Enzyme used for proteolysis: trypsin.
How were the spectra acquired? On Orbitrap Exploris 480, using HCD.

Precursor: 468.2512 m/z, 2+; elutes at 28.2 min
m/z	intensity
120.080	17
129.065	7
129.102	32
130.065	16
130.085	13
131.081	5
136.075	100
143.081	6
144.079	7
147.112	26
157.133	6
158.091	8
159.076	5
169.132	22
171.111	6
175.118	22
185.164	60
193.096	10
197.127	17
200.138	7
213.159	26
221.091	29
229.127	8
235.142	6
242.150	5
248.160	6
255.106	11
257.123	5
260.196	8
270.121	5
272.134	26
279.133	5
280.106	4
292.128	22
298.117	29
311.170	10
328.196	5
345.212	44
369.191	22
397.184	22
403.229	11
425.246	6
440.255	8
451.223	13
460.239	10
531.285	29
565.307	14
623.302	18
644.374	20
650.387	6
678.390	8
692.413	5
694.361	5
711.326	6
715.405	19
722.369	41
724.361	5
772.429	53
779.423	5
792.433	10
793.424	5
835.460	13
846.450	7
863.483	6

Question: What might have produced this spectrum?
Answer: YGALQLDR
Reliability: 99%

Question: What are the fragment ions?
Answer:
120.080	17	unassigned
129.065	7	unassigned
129.102	32	unassigned
130.065	16	unassigned
130.085	13	unassigned
131.081	5	unassigned
136.075	100	Y immonium
143.081	6	unassigned
144.079	7	unassigned
147.112	26	unassigned
157.133	6	unassigned
158.091	8	y1-NH3
159.076	5	unassigned
169.132	22	unassigned
171.111	6	unassigned
175.118	22	y1
185.164	60	unassigned
193.096	10	a2
197.127	17	unassigned
200.138	7	unassigned
213.159	26	unassigned
221.091	29	b2
229.127	8	unassigned
235.142	6	unassigned
242.150	5	int GAL
248.160	6	unassigned
255.106	11	unassigned
257.123	5	unassigned
260.196	8	unassigned
270.121	5	unassigned
272.134	26	y2-H2O
279.133	5	unassigned
280.106	4	unassigned
292.128	22	b3
298.117	29	unassigned
311.170	10	unassigned
328.196	5	unassigned
345.212	44	unassigned
369.191	22	unassigned
397.184	22	unassigned
403.229	11	y3
425.246	6	unassigned
440.255	8	unassigned
451.223	13	unassigned
460.239	10	unassigned
531.285	29	y4
565.307	14	unassigned
623.302	18	unassigned
644.374	20	y5
650.387	6	unassigned
678.390	8	unassigned
692.413	5	unassigned
694.361	5	unassigned
711.326	6	unassigned
715.405	19	y6
722.369	41	unassigned
724.361	5	unassigned
772.429	53	y7
779.423	5	unassigned
792.433	10	unassigned
793.424	5	unassigned
835.460	13	unassigned
846.450	7	unassigned
863.483	6	unassigned

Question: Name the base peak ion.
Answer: Identity of m/z 136.075: Y immonium - the immonium ion of tyrosine.

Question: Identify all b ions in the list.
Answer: b2 and b3.

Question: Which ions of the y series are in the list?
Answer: y1, y3, y4, y5, y6 and y7.

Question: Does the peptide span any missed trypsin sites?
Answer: Zero missed sites.